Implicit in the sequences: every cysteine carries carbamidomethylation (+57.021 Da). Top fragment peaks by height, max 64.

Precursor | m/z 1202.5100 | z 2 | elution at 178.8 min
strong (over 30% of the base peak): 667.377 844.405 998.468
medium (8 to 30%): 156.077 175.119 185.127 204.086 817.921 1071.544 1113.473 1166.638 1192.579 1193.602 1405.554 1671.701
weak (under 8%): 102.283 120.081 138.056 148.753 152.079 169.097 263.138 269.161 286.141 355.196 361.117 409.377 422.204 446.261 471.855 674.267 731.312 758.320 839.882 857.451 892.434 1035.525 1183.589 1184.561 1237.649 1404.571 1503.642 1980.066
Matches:
* GDIAECSPAVCMDPGLSNCTIH (probable)
Modifications: only the fixed ones | Elemental formula: C96H154N28O36S4 | Matched intensity: 35% | Measured neutral mass: 2403.005 Da | Residues the ladder does not order: G1-I3, A4-A9, C11-D13, P14-G15, S17-T20
Fragment assignments: y1 = 156.077, y2 = 269.161, y6 = 731.312, y7 = 844.405, y9 = 998.468, y12 = 1404.571, y13 = 1503.642, b3 = 286.141, internal-SPAV = 355.196, internal-AEC = 361.117, internal-PAVCMD = 674.267

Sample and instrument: Sample from Homo sapiens. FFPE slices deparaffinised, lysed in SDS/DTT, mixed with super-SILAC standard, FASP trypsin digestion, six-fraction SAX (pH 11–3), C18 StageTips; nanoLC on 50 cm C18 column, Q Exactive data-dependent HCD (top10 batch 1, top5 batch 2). Recorded for this sample: material: formalin-fixed paraffin-embedded tumor tissue; clinical group: diffuse large B-cell lymphoma; mixed: patient tumor and super-SILAC cell line standard; extract: tryptic peptides, strong anion exchange fractionation. The technique used to fragment the peptides was HCD.